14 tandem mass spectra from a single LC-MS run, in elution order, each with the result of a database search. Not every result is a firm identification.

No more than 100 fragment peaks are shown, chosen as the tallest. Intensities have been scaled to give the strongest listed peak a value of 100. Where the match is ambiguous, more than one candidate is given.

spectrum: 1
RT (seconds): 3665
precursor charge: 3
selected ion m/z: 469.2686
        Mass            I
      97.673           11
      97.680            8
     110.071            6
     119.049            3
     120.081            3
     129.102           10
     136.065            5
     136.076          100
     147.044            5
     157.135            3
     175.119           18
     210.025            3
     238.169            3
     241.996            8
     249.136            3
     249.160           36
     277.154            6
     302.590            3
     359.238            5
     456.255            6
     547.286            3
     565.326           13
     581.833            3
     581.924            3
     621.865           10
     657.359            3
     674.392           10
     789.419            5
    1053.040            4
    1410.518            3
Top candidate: YLALRN[Deamidated]GSNLKR (85%); else something unlisted (15%)
Assigned peaks:
Imm-Y 136.076
a2 249.160
y1 175.119
y10²⁺ 565.326
y11²⁺ 621.865
y6 674.392
b2 277.154
internal-ALRN[Deamidated] 456.255
b7 789.419
y6-NH3 657.359

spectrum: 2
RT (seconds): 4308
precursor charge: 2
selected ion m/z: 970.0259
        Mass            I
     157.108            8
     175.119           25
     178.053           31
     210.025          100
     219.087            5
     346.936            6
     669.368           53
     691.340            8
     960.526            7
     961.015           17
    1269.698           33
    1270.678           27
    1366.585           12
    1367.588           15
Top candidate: RGIQVDKYSLTTTTGAAR selected as M+1 (60%); else something unlisted (40%)
Assigned peaks:
b6 669.368
y12 1269.698
y1 175.119
prec-NH3²⁺ 961.015
y1-H2O 157.108
b8 960.526

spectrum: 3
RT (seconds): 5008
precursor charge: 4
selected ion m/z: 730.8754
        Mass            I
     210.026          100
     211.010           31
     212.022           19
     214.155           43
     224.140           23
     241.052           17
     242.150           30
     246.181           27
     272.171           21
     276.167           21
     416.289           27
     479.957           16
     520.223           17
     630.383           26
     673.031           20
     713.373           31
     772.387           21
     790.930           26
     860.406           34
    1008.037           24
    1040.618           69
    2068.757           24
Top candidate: QLYFDHTPSHLATSGHSPNAKVDGIVK selected as M+1 (90%)
Assigned peaks:
y10 1040.618
a2 214.155
b2 242.150
y2 246.181
y4 416.289
y16²⁺ 790.930
y6 630.383
y20²⁺ 1008.037
b2-H2O 224.140

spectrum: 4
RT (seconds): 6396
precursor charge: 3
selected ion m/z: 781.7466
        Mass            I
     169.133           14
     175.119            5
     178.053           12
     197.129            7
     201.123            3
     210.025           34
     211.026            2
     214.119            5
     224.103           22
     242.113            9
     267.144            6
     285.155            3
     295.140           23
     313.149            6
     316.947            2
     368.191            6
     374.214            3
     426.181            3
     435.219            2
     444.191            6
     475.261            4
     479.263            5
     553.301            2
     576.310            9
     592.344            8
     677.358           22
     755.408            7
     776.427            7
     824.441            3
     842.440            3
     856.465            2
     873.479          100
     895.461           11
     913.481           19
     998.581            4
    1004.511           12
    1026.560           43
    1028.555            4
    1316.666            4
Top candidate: IVEHLYSALPGSAMPVTTTAGAR selected as M+1 (99%)
Assigned peaks:
y9 873.479
b9 1026.560
y7 677.358
internal-PGS-H2O 224.103
b8 913.481
internal-PV-CO 169.133
y10 1004.511
b8-H2O 895.461
y6 576.310
internal-PGS 242.113
b5 592.344
y8 776.427
b6 755.408
internal-PV 197.129
internal-PGSAM 444.191
internal-PGSA 313.149
b4 479.263
y1 175.119
y14 1316.666
y5 475.261
b7 842.440
y4 374.214
internal-VT 201.123
b10-H2O²⁺ 553.301

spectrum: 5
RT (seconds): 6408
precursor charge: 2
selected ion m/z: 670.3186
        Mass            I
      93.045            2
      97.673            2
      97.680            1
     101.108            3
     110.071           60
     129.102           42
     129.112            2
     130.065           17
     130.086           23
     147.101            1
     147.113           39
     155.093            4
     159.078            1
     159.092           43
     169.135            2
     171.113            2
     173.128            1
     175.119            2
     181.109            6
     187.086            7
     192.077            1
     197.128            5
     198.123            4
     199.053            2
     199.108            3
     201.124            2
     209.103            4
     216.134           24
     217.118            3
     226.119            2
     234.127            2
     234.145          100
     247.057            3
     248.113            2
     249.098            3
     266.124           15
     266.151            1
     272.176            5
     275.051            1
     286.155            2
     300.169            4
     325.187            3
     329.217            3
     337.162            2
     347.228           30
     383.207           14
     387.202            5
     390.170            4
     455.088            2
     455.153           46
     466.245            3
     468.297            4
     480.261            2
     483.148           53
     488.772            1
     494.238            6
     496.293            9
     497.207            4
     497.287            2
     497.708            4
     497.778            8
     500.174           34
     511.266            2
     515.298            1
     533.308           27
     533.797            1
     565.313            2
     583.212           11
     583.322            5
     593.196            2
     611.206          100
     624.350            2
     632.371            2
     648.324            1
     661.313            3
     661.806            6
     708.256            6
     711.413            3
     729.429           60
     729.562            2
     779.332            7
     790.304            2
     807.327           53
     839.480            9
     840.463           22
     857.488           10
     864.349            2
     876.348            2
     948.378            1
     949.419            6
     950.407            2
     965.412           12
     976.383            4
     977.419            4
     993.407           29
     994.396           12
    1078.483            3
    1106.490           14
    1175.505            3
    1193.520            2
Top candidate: C[Pyro-carbamidomethyl]MAHQPVWLSK (75%); else something unlisted (25%)
Assigned peaks:
b5 611.206
y2 234.145
y6 729.429
Imm-H 110.071
b7 807.327
b4 483.148
a4 455.153
Imm-W 159.092
y1-H2O 129.102
y1 147.113
y3 347.228
b8 993.407
y4 533.308
y2-H2O 216.134
y1-NH3 130.086
y7-NH3 840.463
internal-HQ 266.124
internal-PVW 383.207
b9 1106.490
a8 965.412
a5 583.212
y7 857.488
y7-H2O 839.480
internal-PVWL 496.293
y8²⁺ 497.778
a7 779.332
prec-NH3²⁺ 661.806
internal-AH-CO 181.109
b6 708.256
internal-WL-CO 272.176
internal-PV 197.128
internal-WLS 387.202
internal-PVWLS 583.322
internal-AH 209.103
internal-WL 300.169
b8²⁺ iso1 497.708
b8²⁺ 497.207
internal-QP-CO 198.123
b8-NH3 976.383
y6-H2O 711.413
y2-NH3 217.118
Imm-K 101.108
a2 247.057
y3-H2O 329.217
internal-QPV 325.187
b10-H2O 1175.505
prec-H2O²⁺ 661.313
internal-AHQ 337.162
internal-LS 201.124
y5 632.371
internal-QP 226.119
b7-NH3 790.304
internal-PV-CO 169.135
b10 1193.520
internal-VW 286.155
b5-H2O 593.196
internal-QPVW 511.266
y4-H2O 515.298
b2 275.051
y8-H2O²⁺ 488.772
internal-LS-CO 173.128

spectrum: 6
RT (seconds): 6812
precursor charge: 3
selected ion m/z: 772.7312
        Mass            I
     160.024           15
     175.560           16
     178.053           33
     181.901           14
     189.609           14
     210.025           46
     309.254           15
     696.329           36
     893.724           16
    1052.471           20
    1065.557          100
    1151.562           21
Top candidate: LHETSQPC[Carbamidomethyl]VVVPPSYFVEVK selected as M+1 (60%); else something unlisted (40%)
Assigned peaks:
y9 1065.557
b6 696.329
b10 1151.562
b9 1052.471

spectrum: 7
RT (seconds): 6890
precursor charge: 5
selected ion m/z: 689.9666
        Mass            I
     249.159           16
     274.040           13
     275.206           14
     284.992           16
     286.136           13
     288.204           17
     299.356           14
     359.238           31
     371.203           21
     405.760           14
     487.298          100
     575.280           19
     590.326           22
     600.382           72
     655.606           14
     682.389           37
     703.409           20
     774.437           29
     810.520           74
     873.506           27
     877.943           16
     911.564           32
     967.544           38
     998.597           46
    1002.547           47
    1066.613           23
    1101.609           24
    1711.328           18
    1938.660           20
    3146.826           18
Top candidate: NPQHTLRGEHSPLTSTGDLYNKSTPLLQALR selected as M+1 (60%); else something unlisted (40%)
Assigned peaks:
y4 487.298
y7 810.520
y5 600.382
y9 998.597
y8 911.564
y3 359.238
y2 288.204
y7²⁺ 405.760

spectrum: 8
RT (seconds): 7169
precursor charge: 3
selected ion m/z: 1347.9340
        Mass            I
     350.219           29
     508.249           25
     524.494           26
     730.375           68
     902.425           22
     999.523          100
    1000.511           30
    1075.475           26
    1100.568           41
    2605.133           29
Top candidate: VLHSSC[Carbamidomethyl]SEGTLTHAC[Carbamidomethyl]SPC[Carbamidomethyl]SAMMMSGFITPTAPDVSQGK selected as M+2 (60%); else something unlisted (40%)
Assigned peaks:
y10 999.523
y7 730.375
y11 1100.568
b3 350.219

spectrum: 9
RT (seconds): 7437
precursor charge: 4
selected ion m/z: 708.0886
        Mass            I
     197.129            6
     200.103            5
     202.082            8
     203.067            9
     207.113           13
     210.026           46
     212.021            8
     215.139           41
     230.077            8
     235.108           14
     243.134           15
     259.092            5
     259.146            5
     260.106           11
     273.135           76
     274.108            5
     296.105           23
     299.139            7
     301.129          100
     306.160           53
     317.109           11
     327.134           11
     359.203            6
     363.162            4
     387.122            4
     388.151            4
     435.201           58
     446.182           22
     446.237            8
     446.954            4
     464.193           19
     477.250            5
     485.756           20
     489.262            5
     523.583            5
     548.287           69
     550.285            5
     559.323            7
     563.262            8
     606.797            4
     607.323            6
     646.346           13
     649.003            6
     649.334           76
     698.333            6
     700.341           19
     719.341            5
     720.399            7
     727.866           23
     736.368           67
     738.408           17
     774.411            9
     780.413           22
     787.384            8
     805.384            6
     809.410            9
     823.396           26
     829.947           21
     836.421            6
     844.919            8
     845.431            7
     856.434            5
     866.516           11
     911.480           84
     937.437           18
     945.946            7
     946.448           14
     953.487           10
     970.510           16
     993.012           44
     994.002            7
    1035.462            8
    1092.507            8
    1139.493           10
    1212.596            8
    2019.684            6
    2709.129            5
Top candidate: ELPRELKEEMQAYASDNSSTLEMR selected as M+2 (99%)
Assigned peaks:
y5 649.334
y4 548.287
y6 736.368
y3 435.201
y2 306.160
a2 215.139
y7 823.396
b12²⁺ 727.866
y8 937.437
b6 738.408
b2 243.134
b16²⁺ iso1 946.448
internal-SDN 317.109
b7 866.516
y10 1139.493
b13²⁺ 809.410
b14²⁺ 844.919
b6-H2O 720.399
b16²⁺ 945.946
b14-NH3²⁺ 836.421
b5-H2O 607.323
y7-H2O 805.384
y6-NH3 719.341

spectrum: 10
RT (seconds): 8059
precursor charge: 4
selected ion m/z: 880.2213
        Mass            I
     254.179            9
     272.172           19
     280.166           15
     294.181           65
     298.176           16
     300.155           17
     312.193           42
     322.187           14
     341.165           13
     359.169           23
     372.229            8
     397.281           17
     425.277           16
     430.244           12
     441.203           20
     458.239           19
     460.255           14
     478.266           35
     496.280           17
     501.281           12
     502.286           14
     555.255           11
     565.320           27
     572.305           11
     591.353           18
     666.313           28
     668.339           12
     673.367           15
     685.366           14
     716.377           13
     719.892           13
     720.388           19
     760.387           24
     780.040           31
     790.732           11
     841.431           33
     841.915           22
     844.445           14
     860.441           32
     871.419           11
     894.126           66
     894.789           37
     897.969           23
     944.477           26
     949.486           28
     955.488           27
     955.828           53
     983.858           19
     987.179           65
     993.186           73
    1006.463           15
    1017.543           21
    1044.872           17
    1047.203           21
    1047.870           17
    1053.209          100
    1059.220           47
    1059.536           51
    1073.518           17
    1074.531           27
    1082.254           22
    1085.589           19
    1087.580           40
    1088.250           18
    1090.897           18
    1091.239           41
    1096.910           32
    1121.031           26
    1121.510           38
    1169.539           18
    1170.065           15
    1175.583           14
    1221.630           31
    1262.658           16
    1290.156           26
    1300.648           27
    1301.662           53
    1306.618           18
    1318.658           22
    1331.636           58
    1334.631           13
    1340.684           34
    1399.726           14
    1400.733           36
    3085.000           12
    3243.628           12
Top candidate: RYGAPIAMLRPPDENLTSSATSLHTPSLPTLIP selected as M+1 (85%); else something unlisted (15%)
Assigned peaks:
b28³⁺ 993.186
b25³⁺ 894.126
internal-LPT-H2O 294.181
b27³⁺ iso1 955.828
b30³⁺ 1059.220
internal-LPT 312.193
b9-H2O²⁺ 478.266
b25²⁺ 1340.684
b15²⁺ 841.431
b8 860.441
b31³⁺ 1096.910
b23²⁺ 1221.630
internal-PPDENL 666.313
b27³⁺ 955.488
b10²⁺ 565.320
b24²⁺ 1290.156
b16²⁺ 897.969
b13²⁺ iso1 720.388
internal-PSLPT 496.280
internal-PSL 298.176
y4-H2O 425.277
internal-PSL-H2O 280.166
b13²⁺ 719.892

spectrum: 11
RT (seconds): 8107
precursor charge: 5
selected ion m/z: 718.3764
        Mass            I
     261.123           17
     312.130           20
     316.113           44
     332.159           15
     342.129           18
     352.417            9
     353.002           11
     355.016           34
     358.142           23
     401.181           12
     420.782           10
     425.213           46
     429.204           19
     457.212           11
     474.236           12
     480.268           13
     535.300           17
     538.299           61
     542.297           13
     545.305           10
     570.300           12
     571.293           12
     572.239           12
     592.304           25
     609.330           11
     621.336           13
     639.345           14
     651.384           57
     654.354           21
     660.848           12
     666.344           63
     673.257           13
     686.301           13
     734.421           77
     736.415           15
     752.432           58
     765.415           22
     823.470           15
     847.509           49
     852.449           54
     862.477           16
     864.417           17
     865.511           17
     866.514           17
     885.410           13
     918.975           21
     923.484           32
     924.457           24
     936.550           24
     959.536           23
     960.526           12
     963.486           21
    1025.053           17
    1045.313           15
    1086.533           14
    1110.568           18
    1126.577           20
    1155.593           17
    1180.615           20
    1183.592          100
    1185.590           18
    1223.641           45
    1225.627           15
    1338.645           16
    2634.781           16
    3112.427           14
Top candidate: SSHLLLTLAEDPEMVLPDRTAIPYASVMTMKR selected as M+2 (99%)
Assigned peaks:
y10 1183.592
b7-H2O 734.421
y5 666.344
b5 538.299
b7 752.432
b6 651.384
y7 852.449
b8-H2O 847.509
b4 425.213
internal-AED 316.113
y8 923.484
y10²⁺ 592.304
b9 936.550
internal-PEM 358.142
y6 765.415
y16²⁺ 918.975
internal-PDRTAI 654.354
b3 312.130
b11 1180.615
internal-EDP 342.129
y18²⁺ 1025.053
b8 iso1 866.514
y4 535.300
b8 865.511
internal-PY 261.123
internal-PYA 332.159
b12²⁺ 639.345
y9 1086.533
y14³⁺ 542.297
internal-PEMVL 570.300
internal-PEMV 457.212

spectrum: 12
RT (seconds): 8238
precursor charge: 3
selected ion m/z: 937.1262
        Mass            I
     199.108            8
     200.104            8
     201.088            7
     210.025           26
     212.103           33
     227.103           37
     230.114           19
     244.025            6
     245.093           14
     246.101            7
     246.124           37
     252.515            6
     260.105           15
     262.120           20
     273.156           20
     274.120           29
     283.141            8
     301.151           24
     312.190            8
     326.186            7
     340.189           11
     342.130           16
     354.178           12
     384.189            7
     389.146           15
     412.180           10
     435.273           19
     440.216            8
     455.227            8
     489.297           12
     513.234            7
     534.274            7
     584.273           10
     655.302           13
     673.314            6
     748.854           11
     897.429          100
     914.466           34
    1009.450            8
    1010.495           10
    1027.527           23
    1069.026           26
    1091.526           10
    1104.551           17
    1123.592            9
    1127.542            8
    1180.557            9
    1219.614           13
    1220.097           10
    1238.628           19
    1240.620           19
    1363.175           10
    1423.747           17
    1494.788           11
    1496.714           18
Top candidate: ATGAATEAPLEGDMAGKDLIPFCDFLR (90%)
Assigned peaks:
y7 897.429
b3-H2O 212.103
y19²⁺ 1069.026
b4 301.151
a4 273.156
y3 435.273
y10 1238.628
b3 230.114
y20²⁺ 1104.551
y12 1423.747
internal-MAG 260.105
y22²⁺ 1219.614
b8-H2O 655.302
b5-H2O 354.178
internal-PLE 340.189
y13 1494.788
b7-H2O 584.273
y8 1010.495
y9 1123.592
y7-H2O²⁺ 440.216
b6-H2O 455.227
internal-GAA 200.104
b4-H2O 283.141
internal-EA 201.088
b8 673.314

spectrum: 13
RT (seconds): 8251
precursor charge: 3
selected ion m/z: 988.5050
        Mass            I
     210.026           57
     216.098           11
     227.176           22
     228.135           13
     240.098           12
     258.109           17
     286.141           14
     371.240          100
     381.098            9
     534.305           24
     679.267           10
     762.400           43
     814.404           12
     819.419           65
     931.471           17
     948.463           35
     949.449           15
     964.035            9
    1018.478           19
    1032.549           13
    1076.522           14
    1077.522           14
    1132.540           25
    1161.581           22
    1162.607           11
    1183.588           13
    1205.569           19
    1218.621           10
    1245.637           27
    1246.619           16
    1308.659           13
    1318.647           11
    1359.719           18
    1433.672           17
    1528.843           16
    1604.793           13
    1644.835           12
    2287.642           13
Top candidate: NEAIREAFSNIIAVDLEQEGPMYPVR selected as M+2 (99%)
Assigned peaks:
y3 371.240
y7 819.419
y6 762.400
y8 948.463
b11 1245.637
b10 1132.540
y4 534.305
internal-II 227.176
y10 1205.569
y24²⁺ 1359.719
y12 1433.672
b8 931.471
internal-EQ 258.109
y9 1076.522
y9 iso1 1077.522
internal-AVD 286.141
internal-NI 228.135
internal-EQ-H2O 240.098
a2 216.098
y11 1318.647

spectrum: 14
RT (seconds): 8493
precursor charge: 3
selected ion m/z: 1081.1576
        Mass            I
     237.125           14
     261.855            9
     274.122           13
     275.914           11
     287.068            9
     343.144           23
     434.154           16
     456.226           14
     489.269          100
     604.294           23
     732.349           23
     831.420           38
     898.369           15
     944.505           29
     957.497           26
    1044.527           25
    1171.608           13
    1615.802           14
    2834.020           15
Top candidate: LC[Carbamidomethyl]C[Carbamidomethyl]IYGMGMQGTFDEAFSNIIVQDPSTGK selected as M+2 (90%)
Assigned peaks:
y5 489.269
y8 831.420
y9 944.505
y6 604.294
y7 732.349
b3 434.154
b7 898.369
b2 274.122

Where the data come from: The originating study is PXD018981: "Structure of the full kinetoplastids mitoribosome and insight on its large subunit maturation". The study's record names Leishmania tarentolae and Trypanosoma cruzi cruzi. Digestion: trypsin. Instrument and fragmentation method: Q Exactive, HCD.